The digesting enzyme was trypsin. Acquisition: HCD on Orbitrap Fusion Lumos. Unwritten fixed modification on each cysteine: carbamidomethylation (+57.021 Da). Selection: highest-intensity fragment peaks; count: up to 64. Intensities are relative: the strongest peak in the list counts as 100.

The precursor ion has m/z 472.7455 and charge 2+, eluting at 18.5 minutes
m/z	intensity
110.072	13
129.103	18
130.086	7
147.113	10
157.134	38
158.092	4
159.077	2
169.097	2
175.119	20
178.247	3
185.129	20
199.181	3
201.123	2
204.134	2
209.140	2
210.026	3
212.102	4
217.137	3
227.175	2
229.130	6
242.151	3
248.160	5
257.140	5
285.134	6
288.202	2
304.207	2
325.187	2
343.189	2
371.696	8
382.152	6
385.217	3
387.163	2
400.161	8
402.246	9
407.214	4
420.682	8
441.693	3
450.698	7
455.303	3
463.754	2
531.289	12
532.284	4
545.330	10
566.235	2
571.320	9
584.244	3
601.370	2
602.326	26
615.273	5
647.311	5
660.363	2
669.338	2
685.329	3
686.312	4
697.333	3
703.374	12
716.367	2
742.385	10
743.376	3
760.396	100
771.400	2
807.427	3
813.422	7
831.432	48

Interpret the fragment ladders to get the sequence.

Since the precursor at m/z 472.7455 has charge 2+, its neutral mass is 943.476 Da.

The y-ion series, read from the C-terminus, with a start of 19.018 (water plus a proton):
y1 147.113: +128.095 = K
y2 248.160: +101.047 = T
y? 545.330: +297.170 = an unresolved gap
y? 660.363: +115.033 = D
y? 807.427: +147.064 = F
What remains between the final y ion and the whole peptide (MH+)? 137.06 = H

With a proton (1.007) as the starting point, the b ladder from the N-terminus reads:
b2 285.134: +284.127 = possibly F + H
b3 400.161: +115.027 = D
b5 584.244: +184.083 = possibly P + S
b6 697.333: +113.089 = L/I
Remainder from the last b ion to MH+ minus water: 229.14 = possibly K + T

Combined: HFD[gap 184.083]LTK. These steps give only the mass of each gap. L is written for L/I.

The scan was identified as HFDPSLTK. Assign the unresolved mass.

184.083: PS, 184.085 by calculation
Whole peptide: calculated 943.476 Da, measured 943.476.

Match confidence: 99%
Fragment matches: y1 +K (147.113); y2 +T (248.160); y5 +PSL (545.330); y6 +D (660.363); y7 +F (807.427); b2 +HF (285.134); b3 +D (400.161); b5 +PS (584.244); b6 +L (697.333); y1-H2O (129.103); y1-NH3 (130.086); b3-H2O (382.152); b5-H2O (566.235); a2 (257.140); a6 (669.338); imm(H) (110.072)